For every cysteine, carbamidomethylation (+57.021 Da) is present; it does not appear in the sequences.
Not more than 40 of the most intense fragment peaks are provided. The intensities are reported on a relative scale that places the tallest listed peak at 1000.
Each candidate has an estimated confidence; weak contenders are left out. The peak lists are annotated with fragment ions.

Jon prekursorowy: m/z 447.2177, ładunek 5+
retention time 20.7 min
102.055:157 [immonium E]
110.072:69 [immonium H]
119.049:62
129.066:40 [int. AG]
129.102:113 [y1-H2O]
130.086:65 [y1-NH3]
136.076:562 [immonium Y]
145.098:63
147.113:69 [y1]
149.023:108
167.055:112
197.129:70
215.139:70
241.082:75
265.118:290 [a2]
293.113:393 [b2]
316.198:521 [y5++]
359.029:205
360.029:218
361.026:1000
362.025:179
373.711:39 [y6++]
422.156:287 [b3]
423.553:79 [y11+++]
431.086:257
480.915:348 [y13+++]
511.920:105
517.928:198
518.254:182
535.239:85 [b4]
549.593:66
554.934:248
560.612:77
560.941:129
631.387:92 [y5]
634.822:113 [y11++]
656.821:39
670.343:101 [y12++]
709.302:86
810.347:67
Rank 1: YEELQQ(+0.98)TAGRHGDDLRNTK (tentative, 50%); else YEELQ(+0.98)QTAGRHGDDLRNTK (tentative, 45%)
The doubt is over which residue is modified.
Species: Homo sapiens | Measured neutral mass: 2231.052 Da

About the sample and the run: Sample species: Homo sapiens. Recorded for this sample: method: Q Exactive, LC-MS/MS. The proteins underwent trypsin digestion. The peptide ions were fragmented by HCD.